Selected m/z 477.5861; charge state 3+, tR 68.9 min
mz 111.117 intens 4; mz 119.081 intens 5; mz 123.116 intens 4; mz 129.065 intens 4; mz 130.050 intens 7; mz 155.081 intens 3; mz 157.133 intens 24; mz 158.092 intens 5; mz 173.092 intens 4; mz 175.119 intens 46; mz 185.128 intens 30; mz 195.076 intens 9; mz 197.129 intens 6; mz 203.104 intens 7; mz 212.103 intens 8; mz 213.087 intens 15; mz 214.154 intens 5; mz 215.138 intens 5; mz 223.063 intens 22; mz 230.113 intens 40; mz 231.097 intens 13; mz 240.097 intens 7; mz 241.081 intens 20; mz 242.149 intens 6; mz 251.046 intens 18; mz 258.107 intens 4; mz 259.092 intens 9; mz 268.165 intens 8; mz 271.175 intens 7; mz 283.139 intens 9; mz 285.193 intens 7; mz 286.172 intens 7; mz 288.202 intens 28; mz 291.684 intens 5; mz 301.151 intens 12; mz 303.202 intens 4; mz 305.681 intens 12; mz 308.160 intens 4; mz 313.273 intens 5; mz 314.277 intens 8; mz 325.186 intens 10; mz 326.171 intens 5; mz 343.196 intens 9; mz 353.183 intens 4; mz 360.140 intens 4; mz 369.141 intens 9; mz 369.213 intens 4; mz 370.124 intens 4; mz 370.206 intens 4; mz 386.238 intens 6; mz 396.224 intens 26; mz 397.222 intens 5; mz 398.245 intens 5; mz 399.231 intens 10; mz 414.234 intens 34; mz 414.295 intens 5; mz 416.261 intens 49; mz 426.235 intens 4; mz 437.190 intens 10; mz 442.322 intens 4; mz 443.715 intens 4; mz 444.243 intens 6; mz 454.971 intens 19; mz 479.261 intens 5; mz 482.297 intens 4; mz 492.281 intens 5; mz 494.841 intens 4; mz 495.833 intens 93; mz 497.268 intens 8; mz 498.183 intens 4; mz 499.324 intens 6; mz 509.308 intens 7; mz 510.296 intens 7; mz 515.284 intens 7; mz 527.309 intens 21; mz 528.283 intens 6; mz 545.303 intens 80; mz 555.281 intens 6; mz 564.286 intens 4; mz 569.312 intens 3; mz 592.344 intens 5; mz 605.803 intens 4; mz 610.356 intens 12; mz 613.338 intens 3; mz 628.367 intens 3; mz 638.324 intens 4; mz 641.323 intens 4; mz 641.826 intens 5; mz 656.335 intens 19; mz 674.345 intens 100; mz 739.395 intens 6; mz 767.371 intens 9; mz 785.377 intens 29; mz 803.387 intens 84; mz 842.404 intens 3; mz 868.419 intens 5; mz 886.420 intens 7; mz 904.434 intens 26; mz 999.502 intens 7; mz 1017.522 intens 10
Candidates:
#1 LATQLTEEEQIR, 0.99
Calculated monoisotopic mass: 1429.7413 Da
Precursor error: -3.4 ppm
Cleavages seen: 10 of 11
Protein: RING finger protein 11 (RNF11, Q9Y3C5)
Residues: 58-69
Species: Homo sapiens
Neutral mass: 1429.736 Da
Order taken from the database: L1-A2
Identified fragments:
| m/z | ion |
|---|---|
| 674.345 | y5 |
| 803.387 | y6 |
| 545.303 | y4 |
| 416.261 | y3 |
| 175.119 | y1 |
| 230.113 | int(TQ) |
| 414.234 | b4 |
| 185.128 | b2 |
| 785.377 | y6-H2O |
| 288.202 | y2 |
| 904.434 | y7 |
| 396.224 | b4-H2O |
| 157.133 | a2 |
| 241.081 | int(EE-H2O) |
| 656.335 | y5-H2O |
| 213.087 | int(TE-H2O) |
| 231.097 | int(TE) |
| 301.151 | int(ATQ) |
| 610.356 | b6-H2O |
| 1017.522 | y8 |
| 399.231 | y3-NH3 |
| 325.186 | int(TQL-H2O) |
| 283.139 | int(ATQ-H2O) |
| 343.196 | int(TQL) |
| 259.092 | int(EE) |
| 268.165 | b3-H2O |
| 212.103 | int(TQ-H2O) |
| 999.502 | y8-H2O |
| 886.420 | y7-H2O |
| 509.308 | b5-H2O |
| 240.097 | int(EQ-H2O) |
| 286.172 | b3 |
| 271.175 | y2-NH3 |
| 203.104 | int(TE-CO) |
| 510.296 | b5-NH3 |
| 197.129 | int(LT-H2O) |
| 242.149 | int(QL) |
| 739.395 | b7-H2O |
| 444.243 | int(TQLT) |
| 386.238 | a4 |
| 158.092 | y1-NH3 |
| 214.154 | int(QL-CO) |
| 215.138 | int(LT) |
| 173.092 | int(AT) |
| 258.107 | int(EQ) |
| 564.286 | y9-H2O^2 |
| 360.140 | int(TEE) |
| 443.715 | y7-H2O^2 |
| 628.367 | b6 |
| 155.081 | int(AT-H2O) |

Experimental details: The specimen is from Homo sapiens. Proteins were cut into peptides with trypsin. For these spectra the fragmentation method was HCD.